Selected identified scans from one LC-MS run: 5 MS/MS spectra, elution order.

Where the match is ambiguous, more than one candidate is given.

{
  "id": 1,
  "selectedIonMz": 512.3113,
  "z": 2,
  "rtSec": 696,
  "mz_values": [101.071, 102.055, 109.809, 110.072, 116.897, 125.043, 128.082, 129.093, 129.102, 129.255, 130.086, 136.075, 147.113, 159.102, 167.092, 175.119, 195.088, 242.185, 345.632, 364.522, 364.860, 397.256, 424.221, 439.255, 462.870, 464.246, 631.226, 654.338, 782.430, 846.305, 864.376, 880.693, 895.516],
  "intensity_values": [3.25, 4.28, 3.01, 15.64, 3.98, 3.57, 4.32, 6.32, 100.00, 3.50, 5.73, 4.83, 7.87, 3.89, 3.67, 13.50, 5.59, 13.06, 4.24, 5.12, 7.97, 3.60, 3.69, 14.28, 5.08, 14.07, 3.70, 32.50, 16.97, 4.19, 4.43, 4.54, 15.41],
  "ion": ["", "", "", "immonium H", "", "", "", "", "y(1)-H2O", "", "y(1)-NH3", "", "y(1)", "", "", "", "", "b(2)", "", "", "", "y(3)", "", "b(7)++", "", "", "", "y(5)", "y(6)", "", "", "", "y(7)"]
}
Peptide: KLKPC[+57.0215]HLK (prob. 99%)
Mods: carbamidomethylation on C5
Formula: C46H82N14O10S
Matched intensity: 65%
Neutral mass: 1022.608 Da

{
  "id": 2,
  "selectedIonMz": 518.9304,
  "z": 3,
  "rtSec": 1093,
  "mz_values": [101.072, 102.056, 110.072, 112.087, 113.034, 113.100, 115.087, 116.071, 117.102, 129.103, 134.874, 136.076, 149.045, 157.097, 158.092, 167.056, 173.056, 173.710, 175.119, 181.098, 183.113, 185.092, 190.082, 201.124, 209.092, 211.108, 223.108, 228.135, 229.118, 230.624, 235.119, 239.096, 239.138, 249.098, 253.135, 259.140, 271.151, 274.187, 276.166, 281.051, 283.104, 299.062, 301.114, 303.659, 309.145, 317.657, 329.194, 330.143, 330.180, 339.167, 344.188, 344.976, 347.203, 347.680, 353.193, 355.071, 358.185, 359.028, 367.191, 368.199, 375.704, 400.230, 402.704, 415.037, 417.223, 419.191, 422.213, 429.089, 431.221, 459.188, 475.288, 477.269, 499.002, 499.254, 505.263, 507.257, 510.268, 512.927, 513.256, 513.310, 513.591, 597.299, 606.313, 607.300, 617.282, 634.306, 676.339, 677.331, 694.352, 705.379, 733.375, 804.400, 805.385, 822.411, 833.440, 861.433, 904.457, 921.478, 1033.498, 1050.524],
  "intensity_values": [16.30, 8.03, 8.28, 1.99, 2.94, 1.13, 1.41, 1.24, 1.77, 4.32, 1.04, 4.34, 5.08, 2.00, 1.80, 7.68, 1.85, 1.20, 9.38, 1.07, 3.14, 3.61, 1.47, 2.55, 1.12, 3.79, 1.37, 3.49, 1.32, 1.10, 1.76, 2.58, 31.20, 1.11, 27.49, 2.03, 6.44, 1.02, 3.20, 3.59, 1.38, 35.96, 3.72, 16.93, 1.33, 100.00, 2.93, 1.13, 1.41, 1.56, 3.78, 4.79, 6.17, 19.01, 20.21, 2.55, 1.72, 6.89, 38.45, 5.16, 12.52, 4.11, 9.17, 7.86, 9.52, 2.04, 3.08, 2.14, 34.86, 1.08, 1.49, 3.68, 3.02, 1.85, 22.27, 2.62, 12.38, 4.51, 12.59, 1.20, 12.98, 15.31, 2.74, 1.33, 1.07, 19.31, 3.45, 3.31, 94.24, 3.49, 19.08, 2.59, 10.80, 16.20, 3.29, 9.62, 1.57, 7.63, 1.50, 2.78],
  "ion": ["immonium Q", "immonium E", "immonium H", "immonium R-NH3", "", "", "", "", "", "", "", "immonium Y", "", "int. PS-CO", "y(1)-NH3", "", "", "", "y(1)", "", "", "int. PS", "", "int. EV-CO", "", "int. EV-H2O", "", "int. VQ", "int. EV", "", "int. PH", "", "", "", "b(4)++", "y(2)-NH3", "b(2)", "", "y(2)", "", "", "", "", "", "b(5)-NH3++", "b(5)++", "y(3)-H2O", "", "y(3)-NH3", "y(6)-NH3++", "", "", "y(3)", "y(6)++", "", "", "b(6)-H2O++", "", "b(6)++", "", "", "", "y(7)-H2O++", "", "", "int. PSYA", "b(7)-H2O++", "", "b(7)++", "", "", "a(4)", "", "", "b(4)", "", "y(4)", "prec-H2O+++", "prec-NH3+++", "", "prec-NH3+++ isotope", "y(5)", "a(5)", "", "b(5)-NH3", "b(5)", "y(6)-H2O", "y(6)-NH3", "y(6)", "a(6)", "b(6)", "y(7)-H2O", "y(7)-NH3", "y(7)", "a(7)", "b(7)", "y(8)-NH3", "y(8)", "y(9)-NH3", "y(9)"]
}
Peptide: RNPHEVQPSYATR (prob. 99%)
Mods: none
Formula: C66H103N23O21
Matched intensity: 73%
Neutral mass: 1553.769 Da

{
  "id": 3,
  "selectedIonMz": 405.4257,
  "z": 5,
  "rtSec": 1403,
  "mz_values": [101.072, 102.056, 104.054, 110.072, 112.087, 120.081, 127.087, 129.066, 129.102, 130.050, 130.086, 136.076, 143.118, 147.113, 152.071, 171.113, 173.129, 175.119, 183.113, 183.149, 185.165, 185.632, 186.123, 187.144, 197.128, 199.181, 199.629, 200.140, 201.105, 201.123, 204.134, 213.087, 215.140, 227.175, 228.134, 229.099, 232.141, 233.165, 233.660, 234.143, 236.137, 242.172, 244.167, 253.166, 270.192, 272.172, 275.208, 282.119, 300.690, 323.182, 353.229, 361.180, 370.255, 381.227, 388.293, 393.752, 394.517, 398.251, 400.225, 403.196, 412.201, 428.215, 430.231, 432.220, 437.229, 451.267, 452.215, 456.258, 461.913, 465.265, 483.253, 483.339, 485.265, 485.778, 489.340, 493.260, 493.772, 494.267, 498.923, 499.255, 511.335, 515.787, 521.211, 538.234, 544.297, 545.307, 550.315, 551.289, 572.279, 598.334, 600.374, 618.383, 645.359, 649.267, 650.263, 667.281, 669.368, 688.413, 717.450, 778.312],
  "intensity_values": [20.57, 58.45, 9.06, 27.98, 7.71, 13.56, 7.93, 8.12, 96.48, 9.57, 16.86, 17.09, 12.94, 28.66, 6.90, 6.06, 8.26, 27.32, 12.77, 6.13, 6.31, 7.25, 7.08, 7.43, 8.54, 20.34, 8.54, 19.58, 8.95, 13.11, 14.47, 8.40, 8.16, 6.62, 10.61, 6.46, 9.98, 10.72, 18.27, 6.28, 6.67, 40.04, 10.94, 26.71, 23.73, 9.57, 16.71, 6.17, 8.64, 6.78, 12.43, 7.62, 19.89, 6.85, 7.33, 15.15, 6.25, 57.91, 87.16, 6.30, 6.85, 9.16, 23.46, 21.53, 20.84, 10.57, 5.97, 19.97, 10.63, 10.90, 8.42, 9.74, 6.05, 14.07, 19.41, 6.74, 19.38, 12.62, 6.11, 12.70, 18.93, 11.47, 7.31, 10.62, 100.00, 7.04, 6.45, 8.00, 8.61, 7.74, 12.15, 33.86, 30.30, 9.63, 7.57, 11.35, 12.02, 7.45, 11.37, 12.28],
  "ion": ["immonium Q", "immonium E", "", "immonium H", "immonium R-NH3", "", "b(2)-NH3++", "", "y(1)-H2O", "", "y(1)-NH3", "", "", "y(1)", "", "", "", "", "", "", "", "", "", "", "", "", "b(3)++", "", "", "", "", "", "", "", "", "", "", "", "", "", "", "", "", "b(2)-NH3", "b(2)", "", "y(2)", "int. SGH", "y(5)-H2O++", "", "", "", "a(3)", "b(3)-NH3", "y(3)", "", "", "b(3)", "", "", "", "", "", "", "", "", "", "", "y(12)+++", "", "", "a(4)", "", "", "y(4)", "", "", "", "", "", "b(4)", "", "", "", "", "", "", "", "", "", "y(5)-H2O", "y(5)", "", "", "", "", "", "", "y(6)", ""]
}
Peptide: LRQIESGHQQEVETLKK (prob. 99%)
Mods: none
Formula: C86H147N27O29
Matched intensity: 36%
Neutral mass: 2022.092 Da

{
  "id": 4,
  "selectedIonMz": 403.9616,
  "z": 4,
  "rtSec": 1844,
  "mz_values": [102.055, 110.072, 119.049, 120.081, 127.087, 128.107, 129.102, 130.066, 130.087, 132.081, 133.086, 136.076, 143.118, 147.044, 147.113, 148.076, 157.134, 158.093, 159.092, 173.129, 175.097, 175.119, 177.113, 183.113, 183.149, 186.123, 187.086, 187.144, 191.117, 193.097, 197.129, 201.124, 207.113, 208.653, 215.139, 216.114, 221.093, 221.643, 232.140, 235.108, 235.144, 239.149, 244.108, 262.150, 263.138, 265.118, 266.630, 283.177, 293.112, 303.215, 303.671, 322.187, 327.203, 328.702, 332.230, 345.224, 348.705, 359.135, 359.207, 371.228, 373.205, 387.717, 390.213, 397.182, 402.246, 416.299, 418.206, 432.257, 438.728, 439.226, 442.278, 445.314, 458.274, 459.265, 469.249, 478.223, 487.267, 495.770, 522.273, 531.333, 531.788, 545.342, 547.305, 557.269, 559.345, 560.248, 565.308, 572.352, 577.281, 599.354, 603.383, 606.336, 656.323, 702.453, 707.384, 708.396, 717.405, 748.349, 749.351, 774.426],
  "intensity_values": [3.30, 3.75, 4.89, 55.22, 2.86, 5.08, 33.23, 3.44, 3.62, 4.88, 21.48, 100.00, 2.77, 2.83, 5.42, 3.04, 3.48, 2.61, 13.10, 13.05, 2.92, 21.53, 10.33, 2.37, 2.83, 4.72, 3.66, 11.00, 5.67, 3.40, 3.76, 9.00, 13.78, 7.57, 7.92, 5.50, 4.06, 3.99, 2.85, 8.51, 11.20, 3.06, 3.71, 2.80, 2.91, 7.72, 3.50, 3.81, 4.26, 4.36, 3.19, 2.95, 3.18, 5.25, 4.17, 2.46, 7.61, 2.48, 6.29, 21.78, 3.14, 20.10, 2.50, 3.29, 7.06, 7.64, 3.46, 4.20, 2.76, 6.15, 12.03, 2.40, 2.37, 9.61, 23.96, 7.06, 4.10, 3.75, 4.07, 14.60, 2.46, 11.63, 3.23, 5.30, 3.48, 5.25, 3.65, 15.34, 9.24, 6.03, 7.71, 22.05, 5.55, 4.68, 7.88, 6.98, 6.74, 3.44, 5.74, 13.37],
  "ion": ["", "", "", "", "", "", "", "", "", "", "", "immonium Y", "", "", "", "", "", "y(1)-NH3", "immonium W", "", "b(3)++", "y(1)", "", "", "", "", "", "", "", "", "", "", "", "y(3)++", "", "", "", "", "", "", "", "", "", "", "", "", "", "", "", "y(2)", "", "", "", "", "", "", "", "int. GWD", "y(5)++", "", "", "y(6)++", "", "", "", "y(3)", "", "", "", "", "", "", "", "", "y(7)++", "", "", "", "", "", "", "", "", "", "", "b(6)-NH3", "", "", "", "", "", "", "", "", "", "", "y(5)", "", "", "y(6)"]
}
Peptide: YKGNGGVYGWDLKR (prob. 99%)
Mods: none
Formula: C74H109N21O20
Matched intensity: 29%
Neutral mass: 1611.817 Da

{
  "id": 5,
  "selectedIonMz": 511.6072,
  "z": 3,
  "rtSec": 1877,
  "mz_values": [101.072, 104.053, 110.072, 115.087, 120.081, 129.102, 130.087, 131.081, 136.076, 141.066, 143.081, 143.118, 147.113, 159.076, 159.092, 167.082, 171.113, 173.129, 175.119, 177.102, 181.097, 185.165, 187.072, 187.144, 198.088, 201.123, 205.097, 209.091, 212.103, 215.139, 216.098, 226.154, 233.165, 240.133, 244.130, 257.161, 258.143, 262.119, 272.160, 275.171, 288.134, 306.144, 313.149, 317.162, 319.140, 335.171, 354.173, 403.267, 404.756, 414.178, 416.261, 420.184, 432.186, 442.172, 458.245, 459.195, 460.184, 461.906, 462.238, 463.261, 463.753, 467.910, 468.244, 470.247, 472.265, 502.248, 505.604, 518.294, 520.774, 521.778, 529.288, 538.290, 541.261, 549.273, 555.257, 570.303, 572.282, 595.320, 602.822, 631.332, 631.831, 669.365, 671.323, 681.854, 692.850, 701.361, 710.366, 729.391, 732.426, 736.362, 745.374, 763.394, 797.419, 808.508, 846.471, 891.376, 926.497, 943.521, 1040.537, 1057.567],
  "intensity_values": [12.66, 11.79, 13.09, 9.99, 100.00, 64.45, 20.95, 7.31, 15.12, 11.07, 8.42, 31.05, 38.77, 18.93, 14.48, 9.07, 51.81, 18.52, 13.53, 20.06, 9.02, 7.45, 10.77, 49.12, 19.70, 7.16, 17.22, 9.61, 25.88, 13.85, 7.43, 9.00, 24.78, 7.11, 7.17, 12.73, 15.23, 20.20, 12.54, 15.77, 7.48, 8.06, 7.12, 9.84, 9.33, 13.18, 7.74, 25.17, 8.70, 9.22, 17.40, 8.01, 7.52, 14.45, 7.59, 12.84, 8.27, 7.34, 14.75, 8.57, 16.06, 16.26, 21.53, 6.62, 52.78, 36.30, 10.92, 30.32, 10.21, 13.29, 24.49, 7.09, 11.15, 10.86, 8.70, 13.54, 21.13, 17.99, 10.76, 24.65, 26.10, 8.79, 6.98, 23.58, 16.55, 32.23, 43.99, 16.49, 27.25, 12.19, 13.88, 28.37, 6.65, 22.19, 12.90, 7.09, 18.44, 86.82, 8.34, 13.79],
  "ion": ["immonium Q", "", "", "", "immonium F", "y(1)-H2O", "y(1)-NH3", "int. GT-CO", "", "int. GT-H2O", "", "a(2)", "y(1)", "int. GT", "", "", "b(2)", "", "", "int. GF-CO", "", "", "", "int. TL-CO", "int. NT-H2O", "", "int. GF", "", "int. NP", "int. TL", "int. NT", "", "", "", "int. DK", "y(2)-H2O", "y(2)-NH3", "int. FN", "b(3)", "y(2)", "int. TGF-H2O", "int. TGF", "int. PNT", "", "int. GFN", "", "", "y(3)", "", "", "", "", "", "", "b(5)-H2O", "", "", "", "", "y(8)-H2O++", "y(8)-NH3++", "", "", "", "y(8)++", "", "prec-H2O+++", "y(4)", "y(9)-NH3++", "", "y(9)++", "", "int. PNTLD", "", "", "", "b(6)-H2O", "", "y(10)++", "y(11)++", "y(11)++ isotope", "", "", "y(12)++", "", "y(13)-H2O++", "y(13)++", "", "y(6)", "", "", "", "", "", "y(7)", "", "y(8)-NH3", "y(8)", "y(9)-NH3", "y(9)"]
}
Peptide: LGTGFNPNTLDKQK (prob. 99%)
Mods: none
Formula: C67H109N19O22
Matched intensity: 65%
Neutral mass: 1531.800 Da

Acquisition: The biological material was derived from Homo sapiens. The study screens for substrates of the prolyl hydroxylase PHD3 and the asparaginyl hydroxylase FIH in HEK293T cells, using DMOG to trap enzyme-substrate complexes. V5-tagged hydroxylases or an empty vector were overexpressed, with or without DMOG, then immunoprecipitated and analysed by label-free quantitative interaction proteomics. Digestion: trypsin. Which fragmentation method? HCD.